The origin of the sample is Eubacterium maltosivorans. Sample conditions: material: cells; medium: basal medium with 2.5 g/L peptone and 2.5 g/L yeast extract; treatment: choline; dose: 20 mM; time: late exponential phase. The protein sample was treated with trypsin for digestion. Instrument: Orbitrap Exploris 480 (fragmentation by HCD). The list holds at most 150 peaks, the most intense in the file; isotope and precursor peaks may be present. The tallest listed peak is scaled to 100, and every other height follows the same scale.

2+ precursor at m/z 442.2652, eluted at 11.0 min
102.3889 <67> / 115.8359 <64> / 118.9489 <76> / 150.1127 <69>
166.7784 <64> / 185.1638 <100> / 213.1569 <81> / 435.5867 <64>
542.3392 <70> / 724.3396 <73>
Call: VIEPVKQA (90%)
Modifications: none | Calculated mass: 882.5175 Da | Backbone bonds with an ion: 2 of 7 | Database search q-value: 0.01 | Source protein: (2Fe-2S) ferredoxin domain-containing protein (CPZ25_017165, A0A4P9CBI5) | Location: 125-132 | Species: Eubacterium maltosivorans | Order not fixed by the main ion series: V1-I2, P4-A8
Fragment ions:
* 185.1638 = a2
* 213.1569 = b2
* 542.3392 = y5